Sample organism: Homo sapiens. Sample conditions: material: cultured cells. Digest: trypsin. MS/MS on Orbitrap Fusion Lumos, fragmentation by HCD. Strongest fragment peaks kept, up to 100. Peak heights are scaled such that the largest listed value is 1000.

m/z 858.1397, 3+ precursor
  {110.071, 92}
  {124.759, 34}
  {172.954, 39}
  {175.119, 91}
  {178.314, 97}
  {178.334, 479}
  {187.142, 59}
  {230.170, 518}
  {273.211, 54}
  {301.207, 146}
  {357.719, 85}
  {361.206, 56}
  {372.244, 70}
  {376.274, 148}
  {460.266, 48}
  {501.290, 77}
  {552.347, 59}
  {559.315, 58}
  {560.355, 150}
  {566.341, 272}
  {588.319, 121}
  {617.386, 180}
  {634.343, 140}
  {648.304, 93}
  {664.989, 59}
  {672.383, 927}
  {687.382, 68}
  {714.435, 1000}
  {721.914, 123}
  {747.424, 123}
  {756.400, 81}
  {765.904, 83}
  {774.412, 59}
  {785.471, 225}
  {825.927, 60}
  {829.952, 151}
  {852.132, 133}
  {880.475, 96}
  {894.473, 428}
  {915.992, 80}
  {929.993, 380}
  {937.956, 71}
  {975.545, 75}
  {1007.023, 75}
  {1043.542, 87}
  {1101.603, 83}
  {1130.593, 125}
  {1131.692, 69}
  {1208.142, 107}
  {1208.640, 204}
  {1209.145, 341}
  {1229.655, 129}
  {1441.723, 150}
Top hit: [+229.1629]-AAESVSK[+229.1629]PDVSEEAPGPSK[+229.1629]
Estimated probability: 99%
Modifications: a TMT 6/10/11-plex tag on the N-terminus, a TMT 6/10/11-plex tag on K7 and a TMT 6/10/11-plex tag on K19 | Formula: C103[13C]12H189N24[15N]3O38 | Monoisotopic mass: 2571.4000 Da | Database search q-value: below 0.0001 | Source protein: Replication termination factor 2 (RTF2, Q9BY42) | Position in protein: 204-222 | Residues the ladder does not order: P8-D9, P17-S18
Annotated peaks:
m/z 376.274: y1
m/z 560.355: y3
m/z 617.386: y4
m/z 714.435: y5
m/z 357.719: y5^2
m/z 785.471: y6
m/z 1043.542: y8
m/z 1130.593: y9
m/z 1229.655: y10
m/z 1441.723: y12
m/z 301.207: b1
m/z 372.244: b2
m/z 501.290: b3
m/z 588.319: b4
m/z 687.382: b5
m/z 774.412: b6
m/z 1131.692: b7
m/z 566.341: b7^2
m/z 672.383: b9^2
m/z 721.914: b10^2
m/z 829.952: b12^2
m/z 894.473: b13^2
m/z 929.993: b14^2
m/z 1007.023: b16^2
m/z 756.400: b6-H2O
m/z 273.211: a1
m/z 852.132: precursor-H2O^3
m/z 230.170: tag ion